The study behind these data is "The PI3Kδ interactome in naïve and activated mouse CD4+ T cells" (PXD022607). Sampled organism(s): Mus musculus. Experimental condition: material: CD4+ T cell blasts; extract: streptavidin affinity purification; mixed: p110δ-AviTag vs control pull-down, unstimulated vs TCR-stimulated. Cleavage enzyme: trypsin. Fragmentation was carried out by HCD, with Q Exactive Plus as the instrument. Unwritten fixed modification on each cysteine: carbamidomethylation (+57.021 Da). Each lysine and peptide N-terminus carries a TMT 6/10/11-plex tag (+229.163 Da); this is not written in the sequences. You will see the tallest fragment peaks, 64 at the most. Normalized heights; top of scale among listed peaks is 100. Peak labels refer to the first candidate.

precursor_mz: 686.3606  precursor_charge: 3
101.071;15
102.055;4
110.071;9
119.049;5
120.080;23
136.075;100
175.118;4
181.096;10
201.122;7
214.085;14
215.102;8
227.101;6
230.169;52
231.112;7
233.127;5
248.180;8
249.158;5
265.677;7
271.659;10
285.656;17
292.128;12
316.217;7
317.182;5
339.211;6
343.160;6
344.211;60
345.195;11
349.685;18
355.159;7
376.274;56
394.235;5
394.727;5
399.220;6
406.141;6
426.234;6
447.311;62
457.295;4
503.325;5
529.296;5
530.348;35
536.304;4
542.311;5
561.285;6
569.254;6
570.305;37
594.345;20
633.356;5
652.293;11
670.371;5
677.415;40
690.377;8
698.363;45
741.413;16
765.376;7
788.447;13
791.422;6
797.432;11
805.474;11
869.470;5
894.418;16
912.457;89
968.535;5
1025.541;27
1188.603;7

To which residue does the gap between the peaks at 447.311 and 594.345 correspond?
Gap of 147.034 observed, consistent with residue mass 147.035 for methionine (M) with oxidation.

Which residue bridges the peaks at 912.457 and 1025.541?
It works out to 113.084, which fits leucine or isoleucine (L/I) (residue mass 113.084).

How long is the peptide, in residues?
Peptide length = 13 residues.

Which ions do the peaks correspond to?
ion	m/z
y1 +K	376.27
y2 +A	447.31
y3 +M[+15.9949]	594.35
y4 +F	741.41
y5 +Q	869.47
b1 +N	344.21
b3 +PE	570.31
b4 +Q	698.36
b5 +V	797.43
b6 +D	912.46
b7 +L	1025.54
b8 +Y	1188.60
y3-CH4SO	530.35
y4-CH4SO	677.42
y5-CH4SO	805.47
y6-CH4SO	968.54
a1	316.22
a3	542.31
a4	670.37
VD internal	215.10
PE internal	227.10
YQ internal	292.13
QVD internal	343.16
PEQ internal	355.16
PEQVD internal	569.25
Imm-Q	101.07
Imm-E	102.06
Imm-F	120.08
Imm-Y	136.08
tag ion	230.17

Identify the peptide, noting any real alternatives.
1. NPEQVDLYQFM[+15.9949]AK (very strong, 99%)

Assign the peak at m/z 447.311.
The annotation at m/z 447.311 is y2, which stands for the last 2 residues (AK), charge 1+.

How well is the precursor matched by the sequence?
The m/z calculates to 686.3641, so the error is -5.1 ppm.